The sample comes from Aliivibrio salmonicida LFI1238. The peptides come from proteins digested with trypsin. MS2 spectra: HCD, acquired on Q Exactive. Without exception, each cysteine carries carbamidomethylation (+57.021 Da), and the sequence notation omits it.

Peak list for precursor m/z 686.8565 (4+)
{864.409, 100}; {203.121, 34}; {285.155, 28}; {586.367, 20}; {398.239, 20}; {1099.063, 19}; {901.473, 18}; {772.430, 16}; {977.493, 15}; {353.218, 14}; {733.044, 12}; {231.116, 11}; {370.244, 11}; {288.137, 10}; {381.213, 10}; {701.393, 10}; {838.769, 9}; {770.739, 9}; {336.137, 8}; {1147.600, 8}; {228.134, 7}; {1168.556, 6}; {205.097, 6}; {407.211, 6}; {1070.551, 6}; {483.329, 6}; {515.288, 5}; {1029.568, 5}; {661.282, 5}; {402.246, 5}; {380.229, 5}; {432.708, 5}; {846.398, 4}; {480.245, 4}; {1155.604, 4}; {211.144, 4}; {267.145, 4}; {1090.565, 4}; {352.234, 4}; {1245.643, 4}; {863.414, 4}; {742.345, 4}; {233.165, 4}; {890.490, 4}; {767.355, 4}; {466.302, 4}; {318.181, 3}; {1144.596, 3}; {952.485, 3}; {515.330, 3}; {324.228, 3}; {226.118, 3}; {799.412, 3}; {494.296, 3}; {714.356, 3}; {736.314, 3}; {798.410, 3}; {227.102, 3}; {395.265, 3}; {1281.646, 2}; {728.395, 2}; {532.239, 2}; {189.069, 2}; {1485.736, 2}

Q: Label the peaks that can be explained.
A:
203.121 → a2
228.134 → int. IGG
231.116 → b2
288.137 → b3
318.181 → int. GFI
336.137 → int. MGF
402.246 → y3
515.288 → y9++
515.330 → y4
586.367 → y5
701.393 → y6
728.395 → y13++
733.044 → y21+++
770.739 → y22+++
772.430 → y7
838.769 → y24+++
890.490 → y16++
901.473 → y8
1029.568 → y9
1070.551 → y20++
1099.063 → y21++
1144.596 → y10
1155.604 → y22++
1245.643 → y11

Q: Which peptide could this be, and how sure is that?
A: VMGFIGGTSDRPAPITDKEADAILNR [0.99]

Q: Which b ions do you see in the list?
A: b2 and b3.

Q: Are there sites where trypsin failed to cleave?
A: 1 missed: after K18.

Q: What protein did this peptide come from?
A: Transcription termination/antitermination protein NusG (nusG, B6ENR8), residues 89 to 114.